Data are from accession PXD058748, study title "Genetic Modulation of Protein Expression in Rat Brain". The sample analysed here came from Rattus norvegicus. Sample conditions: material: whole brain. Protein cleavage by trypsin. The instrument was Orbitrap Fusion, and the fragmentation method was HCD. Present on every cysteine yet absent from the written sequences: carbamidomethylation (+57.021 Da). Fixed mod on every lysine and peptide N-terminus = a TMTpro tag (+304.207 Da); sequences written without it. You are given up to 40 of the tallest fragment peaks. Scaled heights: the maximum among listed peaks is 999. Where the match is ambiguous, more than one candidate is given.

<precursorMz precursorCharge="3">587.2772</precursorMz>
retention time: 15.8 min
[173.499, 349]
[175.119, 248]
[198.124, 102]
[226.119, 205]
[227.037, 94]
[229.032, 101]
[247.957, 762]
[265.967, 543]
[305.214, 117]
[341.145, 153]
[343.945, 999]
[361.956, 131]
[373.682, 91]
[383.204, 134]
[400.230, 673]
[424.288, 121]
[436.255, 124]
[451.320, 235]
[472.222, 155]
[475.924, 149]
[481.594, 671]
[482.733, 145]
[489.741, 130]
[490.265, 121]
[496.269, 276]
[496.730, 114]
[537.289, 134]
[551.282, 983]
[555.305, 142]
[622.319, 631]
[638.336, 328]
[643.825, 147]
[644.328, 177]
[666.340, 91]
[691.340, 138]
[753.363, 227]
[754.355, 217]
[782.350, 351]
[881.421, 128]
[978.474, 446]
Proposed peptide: MDACPQDTHPQR (prob. 99%)
Modified residues: only the fixed ones
Calculated monoisotopic mass: 1758.8102 Da
Precursor error: -0.3 ppm
Share of listed intensity explained: 48%
Bond coverage: 10 of 11
From protein: Junctophilin (Jph3, D3ZWH2)
Position in protein: 621-632
Fragment matches: 175.119 (y1) | 400.230 (y3) | 537.289 (y4) | 638.336 (y5) | 753.363 (y6) | 881.421 (y7) | 978.474 (y8) | 489.741 (y8(2+)) | 436.255 (b1) | 551.282 (b2) | 622.319 (b3) | 782.350 (b4) | 383.204 (y3-NH3) | 754.355 (a4) | 198.124 (int PQ-CO) | 226.119 (int PQ) | 341.145 (int PQD) | 305.214 (cleaved tag)